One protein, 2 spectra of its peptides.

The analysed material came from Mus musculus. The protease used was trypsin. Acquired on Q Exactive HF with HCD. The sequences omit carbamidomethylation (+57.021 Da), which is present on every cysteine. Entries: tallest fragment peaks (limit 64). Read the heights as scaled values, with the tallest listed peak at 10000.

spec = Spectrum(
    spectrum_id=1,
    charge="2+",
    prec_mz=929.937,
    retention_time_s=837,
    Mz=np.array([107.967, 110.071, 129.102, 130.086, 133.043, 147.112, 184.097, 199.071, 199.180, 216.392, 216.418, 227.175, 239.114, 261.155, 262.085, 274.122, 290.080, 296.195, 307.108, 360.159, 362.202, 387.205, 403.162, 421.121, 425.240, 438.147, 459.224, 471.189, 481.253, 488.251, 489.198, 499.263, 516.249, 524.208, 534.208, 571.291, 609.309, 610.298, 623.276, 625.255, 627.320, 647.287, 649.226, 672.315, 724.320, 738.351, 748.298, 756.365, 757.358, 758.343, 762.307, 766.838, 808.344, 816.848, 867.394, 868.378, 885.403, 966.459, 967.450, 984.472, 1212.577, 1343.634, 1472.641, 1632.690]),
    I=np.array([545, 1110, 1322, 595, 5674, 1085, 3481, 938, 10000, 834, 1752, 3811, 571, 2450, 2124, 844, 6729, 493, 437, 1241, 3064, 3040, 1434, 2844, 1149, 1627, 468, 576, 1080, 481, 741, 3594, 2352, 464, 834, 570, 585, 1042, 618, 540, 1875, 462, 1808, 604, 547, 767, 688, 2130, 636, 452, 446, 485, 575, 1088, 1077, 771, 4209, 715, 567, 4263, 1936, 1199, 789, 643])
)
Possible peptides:
- LICEMK[Succinyl]VEEQHTNK - 99%
Ion assignments: immonium H = 110.071 | y1-H2O = 129.102 | y1-NH3 = 130.086 | immonium C(cam) = 133.043 | y1 = 147.112 | a2 = 199.180 | b2 = 227.175 | HT internal = 239.114 | y2 = 261.155 | CE-CO internal = 262.085 | IC internal = 274.122 | CE internal = 290.080 | MK[Succinyl] internal = 360.159 | y3 = 362.202 | b3 = 387.205 | ICE internal = 403.162 | CEM internal = 421.121 | MK[Succinyl]V internal = 459.224 | EMK[Succinyl]-H2O internal = 471.189 | y4-H2O = 481.253 | a4 = 488.251 | EMK[Succinyl] internal = 489.198 | y4 = 499.263 | b4 = 516.249 | EEQH internal = 524.208 | ICEM internal = 534.208 | y5-H2O = 609.309 | y5-NH3 = 610.298 | y5 = 627.320 | b5 = 647.287 | CEMK[Succinyl] internal = 649.226 | y10²⁺ = 672.315 | y6-H2O = 738.351 | y6 = 756.365 | y12-NH3²⁺ = 808.344 | y12²⁺ = 816.848 | y7-H2O = 867.394 | y7-NH3 = 868.378 | y7 = 885.403 | y8-H2O = 966.459 | y8-NH3 = 967.450 | y8 = 984.472 | y9 = 1212.577 | y10 = 1343.634 | y12 = 1632.690

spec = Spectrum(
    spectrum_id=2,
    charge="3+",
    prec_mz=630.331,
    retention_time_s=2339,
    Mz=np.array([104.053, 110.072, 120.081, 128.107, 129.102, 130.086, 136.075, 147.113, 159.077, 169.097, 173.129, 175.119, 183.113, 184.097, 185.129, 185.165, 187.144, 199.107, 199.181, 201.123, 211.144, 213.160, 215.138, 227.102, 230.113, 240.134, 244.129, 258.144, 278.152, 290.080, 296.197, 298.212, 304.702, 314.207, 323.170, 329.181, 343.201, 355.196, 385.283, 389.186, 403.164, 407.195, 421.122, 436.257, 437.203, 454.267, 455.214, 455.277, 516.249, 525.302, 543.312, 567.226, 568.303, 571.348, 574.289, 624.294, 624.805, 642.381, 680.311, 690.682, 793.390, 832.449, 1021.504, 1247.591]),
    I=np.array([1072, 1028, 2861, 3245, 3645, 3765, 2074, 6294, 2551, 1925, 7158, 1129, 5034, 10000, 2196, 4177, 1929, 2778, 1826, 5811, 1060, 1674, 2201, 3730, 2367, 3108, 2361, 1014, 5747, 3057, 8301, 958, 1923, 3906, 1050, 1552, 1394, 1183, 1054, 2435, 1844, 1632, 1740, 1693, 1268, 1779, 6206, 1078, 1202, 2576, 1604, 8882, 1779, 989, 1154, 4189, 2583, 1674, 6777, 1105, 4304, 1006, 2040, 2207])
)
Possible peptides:
- VTLVSAAPEK[Succinyl]LICEMK - 99%
Ion assignments: immonium M = 104.053 | y1-H2O = 129.102 | y1-NH3 = 130.086 | y1 = 147.113 | SA internal = 159.077 | AP internal = 169.097 | a2 = 173.129 | b2-H2O = 183.113 | LV-CO internal = 185.165 | TL-CO internal = 187.144 | PE-CO internal = 199.107 | b2 = 201.123 | LV internal = 213.160 | TL internal = 215.138 | PE internal = 227.102 | SAA internal = 230.113 | AAP internal = 240.134 | VSA internal = 258.144 | y2 = 278.152 | CE internal = 290.080 | b3-H2O = 296.197 | b3 = 314.207 | VSAA internal = 329.181 | y3-H2O = 389.186 | ICE internal = 403.164 | y3 = 407.195 | CEM internal = 421.122 | PEK[Succinyl]-H2O internal = 437.203 | PEK[Succinyl] internal = 455.214 | LICE internal = 516.249 | y4 = 567.226 | b6 = 571.348 | b7 = 642.381 | y5 = 680.311 | y6 = 793.390 | y7 = 1021.504 | y9 = 1247.591

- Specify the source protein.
  Acyl-coenzyme A thioesterase 13 (Acot13, Q9CQR4).

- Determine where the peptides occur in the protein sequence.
  VTLVSAAPEKLICEMK (28-43), LICEMKVEEQHTNK (38-51).

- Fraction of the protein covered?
  24 of 140 residues; coverage 17%.